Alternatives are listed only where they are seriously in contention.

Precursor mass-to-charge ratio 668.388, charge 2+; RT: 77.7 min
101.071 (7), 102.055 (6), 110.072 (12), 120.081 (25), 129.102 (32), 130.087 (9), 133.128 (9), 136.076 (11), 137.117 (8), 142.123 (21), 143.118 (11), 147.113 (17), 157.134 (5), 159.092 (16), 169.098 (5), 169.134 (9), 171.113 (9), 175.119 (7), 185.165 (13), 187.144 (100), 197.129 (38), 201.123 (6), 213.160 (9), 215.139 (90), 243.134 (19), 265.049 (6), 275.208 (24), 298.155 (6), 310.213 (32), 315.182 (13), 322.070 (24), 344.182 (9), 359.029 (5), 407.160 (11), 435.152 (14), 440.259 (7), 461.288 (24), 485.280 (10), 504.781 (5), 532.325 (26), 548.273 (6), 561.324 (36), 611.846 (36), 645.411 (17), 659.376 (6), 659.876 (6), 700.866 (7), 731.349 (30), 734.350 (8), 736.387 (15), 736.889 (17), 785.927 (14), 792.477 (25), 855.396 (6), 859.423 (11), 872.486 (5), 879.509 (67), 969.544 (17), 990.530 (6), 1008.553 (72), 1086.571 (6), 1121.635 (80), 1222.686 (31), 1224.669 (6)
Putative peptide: ITLESFLAWKK [99%]
Calculated monoisotopic mass: 1334.7598 Da
Protein's organism: Homo sapiens
Marked peaks:
mz,ion
102.06,immonium E
120.08,immonium F
129.10,y1-H2O
130.09,y1-NH3
147.11,y1
159.09,immonium W
187.14,a2
197.13,b2-H2O
215.14,b2
243.13,internal LE
275.21,y2
310.21,b3-H2O
315.18,internal WK
344.18,internal TLE
440.26,y7^2
461.29,y3
504.78,y8^2
532.33,y4
561.32,y9^2
611.85,y10^2
645.41,y5
659.88,precursor-NH3^2
792.48,y6
879.51,y7
1008.55,y8
1121.64,y9
1222.69,y10

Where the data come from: The sample was sourced from Homo sapiens. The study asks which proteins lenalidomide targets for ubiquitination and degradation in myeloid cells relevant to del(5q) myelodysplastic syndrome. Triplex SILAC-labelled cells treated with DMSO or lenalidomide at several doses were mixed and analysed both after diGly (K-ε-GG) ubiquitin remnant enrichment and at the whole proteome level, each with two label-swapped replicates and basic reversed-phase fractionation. Experimental condition: extract: whole proteome; method: triplex SILAC (light/medium/heavy), basic reversed-phase fractionation, Q Exactive; silac mix: light DMSO, medium lenalidomide 1 uM, heavy lenalidomide 10 uM; fraction: 10. The digesting enzyme was trypsin. Fragmented using HCD.